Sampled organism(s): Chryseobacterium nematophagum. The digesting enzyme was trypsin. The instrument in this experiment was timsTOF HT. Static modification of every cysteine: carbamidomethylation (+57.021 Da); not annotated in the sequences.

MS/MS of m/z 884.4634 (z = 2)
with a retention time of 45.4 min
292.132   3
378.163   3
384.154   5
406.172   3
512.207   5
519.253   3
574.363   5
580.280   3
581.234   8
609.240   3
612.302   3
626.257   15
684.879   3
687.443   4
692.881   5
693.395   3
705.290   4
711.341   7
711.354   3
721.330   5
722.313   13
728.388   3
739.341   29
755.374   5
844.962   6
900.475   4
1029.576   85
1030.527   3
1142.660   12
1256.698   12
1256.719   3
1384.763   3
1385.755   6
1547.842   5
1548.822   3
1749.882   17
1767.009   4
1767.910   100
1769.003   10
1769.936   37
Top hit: GYYQNIPNMIDALKK (99%)
Modified residues: none | Chemical formula: C80H126N20O23S | Calculated mass: 1766.9025 Da | Mass error: +5.5 ppm | Matched intensity: 71% | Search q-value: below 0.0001 | From protein: Phospholipase C, phosphocholine-specific (D1632_18070, A0A3M7L658) | Protein's organism: Chryseobacterium nematophagum | Neutral mass: 1766.912 Da
Matched peaks: 1767.910 (precursor); 1029.576 (y9); 739.341 (b6); 626.257 (b5); 722.313 (b6-NH3); 1142.660 (y10); 1256.698 (y11); 711.341 (a6); 1547.842 (y13); 384.154 (b3); 721.330 (b6-H2O); 574.363 (y5); 692.881 (y12++); 512.207 (b4); 687.443 (y6); 609.240 (b5-NH3); 406.172 (internal YQN); 1384.763 (y12); 519.253 (internal YQNI); 292.132 (internal YQ)